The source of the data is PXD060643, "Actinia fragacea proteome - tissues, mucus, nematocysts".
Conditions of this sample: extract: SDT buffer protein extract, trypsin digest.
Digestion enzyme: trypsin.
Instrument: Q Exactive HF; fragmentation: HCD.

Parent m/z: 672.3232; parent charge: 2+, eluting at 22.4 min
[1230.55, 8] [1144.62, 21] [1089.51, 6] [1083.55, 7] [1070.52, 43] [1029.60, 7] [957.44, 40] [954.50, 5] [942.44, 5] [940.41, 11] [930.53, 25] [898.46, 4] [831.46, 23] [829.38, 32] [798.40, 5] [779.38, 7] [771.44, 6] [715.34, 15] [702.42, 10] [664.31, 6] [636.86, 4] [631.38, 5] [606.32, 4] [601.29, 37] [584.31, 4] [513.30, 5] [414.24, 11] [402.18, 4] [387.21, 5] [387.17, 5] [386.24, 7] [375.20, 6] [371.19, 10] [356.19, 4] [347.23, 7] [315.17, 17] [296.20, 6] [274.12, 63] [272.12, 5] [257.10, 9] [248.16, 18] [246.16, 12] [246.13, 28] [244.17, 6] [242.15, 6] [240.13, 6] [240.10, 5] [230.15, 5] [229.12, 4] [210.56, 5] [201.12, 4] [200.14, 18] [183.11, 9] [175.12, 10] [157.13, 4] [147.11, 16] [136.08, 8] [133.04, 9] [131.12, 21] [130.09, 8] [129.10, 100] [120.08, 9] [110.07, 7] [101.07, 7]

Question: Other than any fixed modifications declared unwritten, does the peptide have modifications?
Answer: Yes, namely carbamidomethylation on C2.

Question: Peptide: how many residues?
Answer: 11 residues in total.

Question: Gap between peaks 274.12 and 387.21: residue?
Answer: The separation is 113.09, consistent with leucine or isoleucine (L/I) at residue mass 113.08.

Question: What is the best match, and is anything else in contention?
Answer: IC[Carbamidomethyl]IQNNPEEAR [very high]

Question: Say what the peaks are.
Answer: 175.12 = y1, 246.16 = y2, 375.20 = y3, 601.29 = y5, 715.34 = y6, 829.38 = y7, 957.44 = y8, 1070.52 = y9, 1230.55 = y10, 274.12 = b2, 387.21 = b3, 940.41 = y8-NH3, 246.13 = a2, 356.19 = int IQN, 402.18 = int C[Carbamidomethyl]IQ, 101.07 = immonium Q, 133.04 = immonium C(cam)

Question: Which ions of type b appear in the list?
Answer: b2 and b3.

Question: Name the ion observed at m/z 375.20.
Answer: m/z 375.20 corresponds to y3, i.e. the last 3 residues (EAR), charge 1+.